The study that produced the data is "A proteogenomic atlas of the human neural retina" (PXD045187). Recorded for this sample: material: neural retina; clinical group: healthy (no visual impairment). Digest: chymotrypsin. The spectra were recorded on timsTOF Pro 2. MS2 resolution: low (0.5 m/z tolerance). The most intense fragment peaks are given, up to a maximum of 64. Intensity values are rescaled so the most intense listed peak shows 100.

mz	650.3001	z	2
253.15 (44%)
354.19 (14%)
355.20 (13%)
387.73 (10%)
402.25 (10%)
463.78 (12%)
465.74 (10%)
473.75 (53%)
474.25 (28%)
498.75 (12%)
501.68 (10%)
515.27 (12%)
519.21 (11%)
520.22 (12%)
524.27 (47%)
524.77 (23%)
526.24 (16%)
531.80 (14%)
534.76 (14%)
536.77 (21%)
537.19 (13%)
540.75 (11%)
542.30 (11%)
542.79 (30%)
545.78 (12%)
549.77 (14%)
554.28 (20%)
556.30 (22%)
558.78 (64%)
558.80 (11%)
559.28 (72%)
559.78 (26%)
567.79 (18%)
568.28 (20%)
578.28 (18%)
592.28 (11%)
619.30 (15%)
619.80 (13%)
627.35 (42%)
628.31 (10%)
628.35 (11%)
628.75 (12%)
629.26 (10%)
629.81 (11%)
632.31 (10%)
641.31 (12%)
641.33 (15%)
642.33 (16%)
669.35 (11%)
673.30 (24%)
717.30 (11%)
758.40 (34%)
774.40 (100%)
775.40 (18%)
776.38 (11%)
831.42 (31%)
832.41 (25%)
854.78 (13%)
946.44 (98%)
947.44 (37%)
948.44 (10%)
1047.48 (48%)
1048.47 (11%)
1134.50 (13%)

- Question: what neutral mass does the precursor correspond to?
  Neutral mass = 2 × (m/z − 1.00728) = 1298.586 Da.

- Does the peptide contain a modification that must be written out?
  No, none.

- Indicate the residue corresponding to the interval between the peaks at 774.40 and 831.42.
  Gap 57.02: glycine (G), residue mass 57.02.

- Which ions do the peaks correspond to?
  253.15 -> y2 | 354.19 -> y3 | 473.75 -> b10++ | 524.27 -> b11++ | 526.24 -> y5 | 556.30 -> b6 | 627.35 -> b7 | 628.31 -> b7 isotope | 641.33 -> parent-H2O++ | 673.30 -> y6 | 774.40 -> b8 | 775.40 -> b8 isotope | 831.42 -> b9 | 946.44 -> b10 | 947.44 -> b10 isotope | 1047.48 -> b11 | 1048.47 -> b11 isotope | 1134.50 -> b12

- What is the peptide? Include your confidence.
  VGRAGDAFGDTSF
Reliability: 0.99

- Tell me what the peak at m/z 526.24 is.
  The ion at m/z 526.24 is y5, corresponding to the last 5 residues (GDTSF), charge 1+.

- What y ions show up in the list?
  y2, y3, y5 and y6.